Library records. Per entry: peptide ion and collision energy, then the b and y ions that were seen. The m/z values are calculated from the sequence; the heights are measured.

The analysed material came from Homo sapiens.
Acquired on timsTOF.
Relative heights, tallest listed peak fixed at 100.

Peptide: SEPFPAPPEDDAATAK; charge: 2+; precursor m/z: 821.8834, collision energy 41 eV
314.135 (100) = b3; 390.235 (22) = y4; 461.272 (33) = y5
558.256 (11) = b5; 629.293 (70) = b6; 726.346 (49) = b7
823.398 (44) = b8; 917.421 (14) = y9; 1014.474 (43) = y10
1085.511 (39) = y11; 1182.564 (55) = y12

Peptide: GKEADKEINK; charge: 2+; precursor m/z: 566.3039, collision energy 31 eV
386.203 (100) = b4; 501.230 (81) = b5; 503.282 (79) = y4
629.325 (59) = b6; 631.377 (35) = y5; 746.404 (55) = y6
758.368 (53) = b7; 817.441 (62) = y7; 871.452 (83) = b8
946.484 (71) = y8

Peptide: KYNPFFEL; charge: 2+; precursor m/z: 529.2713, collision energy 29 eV
406.208 (79) = b3; 408.213 (100) = y3; 503.261 (31) = b4
650.330 (64) = b5; 797.398 (76) = b6; 926.441 (52) = b7

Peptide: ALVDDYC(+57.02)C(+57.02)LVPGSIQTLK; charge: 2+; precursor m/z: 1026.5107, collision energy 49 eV
361.245 (68) = y3; 399.224 (29) = b4; 489.303 (55) = y4
514.251 (100) = b5; 677.314 (53) = b6; 689.419 (30) = y6
746.441 (46) = y7; 837.345 (15) = b7; 843.493 (84) = y8
942.562 (36) = y9; 997.375 (88) = b8; 1055.646 (21) = y10
1110.459 (7) = b9; 1209.528 (19) = b10; 1215.677 (40) = y11
1375.707 (36) = y12